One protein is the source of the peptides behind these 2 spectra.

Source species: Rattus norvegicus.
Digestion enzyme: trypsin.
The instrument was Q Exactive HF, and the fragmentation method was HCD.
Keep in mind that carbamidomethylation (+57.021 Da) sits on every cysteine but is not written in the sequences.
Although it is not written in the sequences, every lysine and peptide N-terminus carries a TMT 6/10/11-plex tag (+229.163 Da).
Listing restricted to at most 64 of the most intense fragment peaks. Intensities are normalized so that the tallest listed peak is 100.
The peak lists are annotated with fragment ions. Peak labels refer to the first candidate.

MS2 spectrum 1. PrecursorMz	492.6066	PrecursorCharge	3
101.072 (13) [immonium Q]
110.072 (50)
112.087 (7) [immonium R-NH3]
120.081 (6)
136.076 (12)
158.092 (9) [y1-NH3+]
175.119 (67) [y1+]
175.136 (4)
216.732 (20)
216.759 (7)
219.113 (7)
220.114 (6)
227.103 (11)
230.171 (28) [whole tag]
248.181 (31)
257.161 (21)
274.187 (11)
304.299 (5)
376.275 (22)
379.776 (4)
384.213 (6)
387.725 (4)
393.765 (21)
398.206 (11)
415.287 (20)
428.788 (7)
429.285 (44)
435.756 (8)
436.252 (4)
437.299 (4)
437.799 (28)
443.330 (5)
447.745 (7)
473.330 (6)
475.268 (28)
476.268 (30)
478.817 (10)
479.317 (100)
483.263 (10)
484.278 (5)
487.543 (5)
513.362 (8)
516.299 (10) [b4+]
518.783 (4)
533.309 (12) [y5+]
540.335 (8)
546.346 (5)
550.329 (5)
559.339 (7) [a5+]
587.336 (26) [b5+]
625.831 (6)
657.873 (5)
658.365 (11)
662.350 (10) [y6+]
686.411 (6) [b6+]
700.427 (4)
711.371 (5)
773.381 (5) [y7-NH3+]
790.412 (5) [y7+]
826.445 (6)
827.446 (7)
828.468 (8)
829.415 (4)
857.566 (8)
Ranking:
#1 GTAGAVQEGSITR [very strong]

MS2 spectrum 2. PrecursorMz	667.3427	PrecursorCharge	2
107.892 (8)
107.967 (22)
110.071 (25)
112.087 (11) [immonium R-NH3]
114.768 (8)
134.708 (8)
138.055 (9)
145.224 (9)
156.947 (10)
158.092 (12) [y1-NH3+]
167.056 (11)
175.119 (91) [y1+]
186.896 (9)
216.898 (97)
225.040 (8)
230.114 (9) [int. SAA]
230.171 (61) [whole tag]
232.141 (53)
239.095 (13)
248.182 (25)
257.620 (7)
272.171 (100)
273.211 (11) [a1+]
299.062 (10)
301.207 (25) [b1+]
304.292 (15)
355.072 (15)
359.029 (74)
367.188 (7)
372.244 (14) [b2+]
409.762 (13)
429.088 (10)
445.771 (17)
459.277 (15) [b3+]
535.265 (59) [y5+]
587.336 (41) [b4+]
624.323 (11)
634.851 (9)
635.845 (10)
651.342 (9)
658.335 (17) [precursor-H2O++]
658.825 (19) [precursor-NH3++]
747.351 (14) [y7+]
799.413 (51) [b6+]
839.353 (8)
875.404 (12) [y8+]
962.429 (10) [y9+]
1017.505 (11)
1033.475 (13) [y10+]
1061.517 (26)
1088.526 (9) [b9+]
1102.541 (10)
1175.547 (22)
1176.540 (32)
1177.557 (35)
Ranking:
#1 AASQPDMSAAR [very strong]

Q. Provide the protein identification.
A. Nuclear receptor co-repressor 1 (Ncor1, A0ABK0M011).